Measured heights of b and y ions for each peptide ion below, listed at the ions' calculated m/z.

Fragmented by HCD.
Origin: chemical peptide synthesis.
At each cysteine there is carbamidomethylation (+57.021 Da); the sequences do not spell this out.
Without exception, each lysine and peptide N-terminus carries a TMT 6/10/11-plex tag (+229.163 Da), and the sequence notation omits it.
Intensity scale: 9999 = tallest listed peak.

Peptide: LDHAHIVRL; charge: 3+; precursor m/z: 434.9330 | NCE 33
132.1019   300 <y1>, 288.2030   300 <y2>, 298.1737   5400 <b3^2>, 319.2108   5097 <y5^2>, 333.6923   900 <b4^2>, 343.2543   600 <b1>, 354.7294   1500 <y6^2>, 387.2714   5097 <y3>, 402.2217   1700 <b5^2>, 423.2589   1500 <y7^2>
458.2812   9999 <b2>, 458.7637   400 <b6^2>, 480.7723   200 <y8^2>, 500.3555   6498 <y4>, 508.2979   100 <b7^2>, 595.3401   4299 <b3>, 637.4144   5200 <y5>, 666.3773   3501 <b4>, 708.4515   1500 <y6>, 803.4362   100 <b5>

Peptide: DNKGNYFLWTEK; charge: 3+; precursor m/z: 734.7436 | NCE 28
345.1971   1100 <b1>, 376.2757   2099 <y1>, 396.7263   300 <y4^2>, 408.7526   400 <b3^2>, 437.2634   300 <b4^2>, 459.2401   200 <b2>, 494.2848   1700 <b5^2>, 505.3183   1999 <y2>, 575.8165   3300 <b6^2>, 606.3660   4399 <y3>
649.3507   7699 <b7^2>, 705.8927   9999 <b8^2>, 792.4453   3701 <y4>, 798.9324   1999 <b9^2>, 849.4562   700 <b10^2>, 872.4954   100 <y10^2>, 905.5294   1200 <y5>, 913.9775   400 <b11^2>, 929.5168   500 <y11^2>, 987.5624   400 <b5>
1052.5978   400 <y6>, 1215.6611   100 <y7>, 1297.6941   100 <b7>

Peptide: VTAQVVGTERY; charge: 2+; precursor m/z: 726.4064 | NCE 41
182.0812   500 <y1>, 329.2386   5200 <b1>, 338.1823   2900 <y2>, 430.2863   3300 <b2>, 467.2249   600 <y3>, 501.3234   3899 <b3>, 562.2908   100 <y10^2>, 568.2725   300 <y4>, 625.2940   1000 <y5>, 629.3820   9999 <b4>
635.8694   400 <b10^2>, 724.3624   1100 <y6>, 728.4504   4599 <b5>, 823.4308   700 <y7>, 827.5188   1100 <b6>, 884.5403   600 <b7>, 951.4894   500 <y8>, 985.5880   200 <b8>, 1022.5266   900 <y9>, 1114.6306   500 <b9>
1123.5742   1999 <y10>

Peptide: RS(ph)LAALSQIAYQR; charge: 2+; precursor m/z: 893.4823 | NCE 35
175.1190   9501 <y1>, 303.1775   1300 <y2>, 386.2713   9999 <b1>, 461.2596   600 <b6^2>, 466.2408   1400 <y3>, 537.2780   2300 <y4>, 568.8049   1000 <b8^2>, 625.3470   1600 <b9^2>, 650.3621   700 <y5>, 660.8655   1000 <b10^2>
737.3909   800 <b4>, 778.4206   1300 <y6>, 808.4280   1100 <b5>, 865.4526   3200 <y7>, 978.5367   1400 <y8>, 1049.5739   2600 <y9>, 1120.6110   3601 <y10>, 1233.6949   5097 <y11>, 1320.7239   1500 <b10>

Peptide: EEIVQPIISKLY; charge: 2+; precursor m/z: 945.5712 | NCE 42
359.2128   2800 <b1>, 488.2554   9999 <b2>, 601.3395   6298 <b3>, 652.4232   800 <y3>, 700.4079   3601 <b4>, 739.4551   1700 <y4>, 798.4922   200 <b10^2>, 828.4664   3200 <b5>, 852.5392   1000 <y5>, 925.5192   200 <b6>
965.6233   200 <y6>, 1038.6033   400 <b7>, 1062.6760   1600 <y7>, 1151.6874   200 <b8>, 1190.7346   200 <y8>, 1238.7194   100 <b9>, 1289.8031   200 <y9>

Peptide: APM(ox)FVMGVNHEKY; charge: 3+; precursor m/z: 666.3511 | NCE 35
182.0812   300 <y1>, 301.2073   7299 <b1>, 398.2601   200 <b2>, 403.2239   5800 <y4^2>, 460.2454   3300 <y5^2>, 509.7796   500 <y6^2>, 538.2903   1999 <y7^2>, 539.3391   9501 <y2>, 545.2955   5200 <b3>, 603.8105   1300 <y8^2>
653.3448   400 <y9^2>, 665.3359   400 <b10^2>, 668.3817   9999 <y3>, 692.3639   6000 <b4>, 726.8790   700 <y10^2>, 729.8572   500 <b11^2>, 791.4323   2500 <b5>, 805.4406   5000 <y4>, 848.9230   500 <y12^2>, 919.4835   4099 <y5>
922.4728   1300 <b6>, 979.4943   2099 <b7>, 1018.5519   600 <y6>, 1075.5734   2099 <y7>, 1078.5626   700 <b8>, 1192.6056   700 <b9>, 1206.6139   1700 <y8>

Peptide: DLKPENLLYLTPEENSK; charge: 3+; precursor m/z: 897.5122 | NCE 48
345.1971   6801 <b1>, 376.2757   2600 <y1>, 408.2732   3200 <b3^2>, 456.7996   500 <b4^2>, 458.2812   2199 <b2>, 463.3078   2099 <y2>, 521.3209   3501 <b5^2>, 577.3507   1400 <y3>, 578.3423   9999 <b6^2>, 634.8843   2300 <b7^2>
691.4264   600 <b8^2>, 706.3933   900 <y4>, 815.5391   1500 <b3>, 835.4359   600 <y5>, 932.4886   900 <y6>, 1033.5364   100 <y7>, 1041.6345   200 <b5>, 1155.6774   600 <b6>, 1268.7615   100 <b7>

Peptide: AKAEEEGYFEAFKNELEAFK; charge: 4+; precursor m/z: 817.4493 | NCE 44
301.2073   3401 <b1>, 329.7362   1100 <b2^2>, 365.2548   1100 <b3^2>, 376.2757   9198 <y1>, 429.7761   4499 <b4^2>, 494.2974   2900 <b5^2>, 523.3442   4499 <y2>, 558.8187   4399 <b6^2>, 587.3294   9999 <b7^2>, 594.3813   5097 <y3>
658.4652   2099 <b2>, 668.8611   5600 <b8^2>, 718.9293   300 <y8^2>, 723.4238   3401 <y4>, 729.5023   1100 <b3>, 742.3953   1999 <b9^2>, 768.0823   300 <b14^3>, 792.4635   600 <y9^2>, 806.9166   3200 <b10^2>, 827.9821   400 <y10^2>
836.5079   2500 <y5>, 842.4351   1400 <b11^2>, 858.5449   1999 <b4>, 915.4844   400 <b18^3>, 965.5505   1000 <y6>, 987.5875   1700 <b5>, 989.5300   300 <y19^3>, 1079.5934   1899 <y7>, 1116.6301   1700 <b6>, 1173.6516   2199 <b7>
1336.7148   1700 <b8>, 1483.7833   600 <b9>, 1612.8259   900 <b10>

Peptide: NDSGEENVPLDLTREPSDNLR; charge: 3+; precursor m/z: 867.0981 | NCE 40
175.1190   8100 <y1>, 288.2030   1200 <y2>, 344.2131   2300 <b1>, 402.2459   9999 <y3>, 459.2401   6098 <b2>, 493.7543   200 <y8^2>, 517.2729   500 <y4>, 544.2782   600 <y9^2>, 546.2721   2300 <b3>, 600.8202   4399 <y10^2>
603.2936   3300 <b4>, 604.3049   1100 <y5>, 658.3337   200 <y11^2>, 701.3577   7099 <y6>, 732.3362   6801 <b5>, 763.4021   1000 <y13^2>, 812.9363   300 <y14^2>, 830.4003   1700 <y7>, 861.3788   6801 <b6>, 869.9578   300 <y15^2>
885.4470   300 <b14^2>, 934.4791   400 <y16^2>, 949.9683   100 <b15^2>, 975.4217   9599 <b7>, 986.5014   100 <y8>, 1027.5111   1000 <y18^2>, 1071.0271   700 <y19^2>, 1074.4901   2099 <b8>, 1099.5242   700 <b18^2>, 1128.5405   200 <y20^2>
1156.5457   100 <b19^2>, 1200.6332   300 <y10>, 1284.6270   200 <b10>, 1399.6538   400 <b11>

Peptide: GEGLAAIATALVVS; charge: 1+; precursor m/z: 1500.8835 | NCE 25
287.1917   100 <b1>, 416.2343   700 <b2>, 473.2557   300 <b3>, 586.3398   1400 <b4>, 657.3769   2400 <b5>, 728.4140   4899 <b6>, 841.4981   8197 <b7>, 912.5352   5898 <b8>, 1013.5829   4299 <b9>, 1084.6200   5600 <b10>
1197.7041   8900 <b11>, 1296.7725   9999 <b12>, 1395.8409   6201 <b13>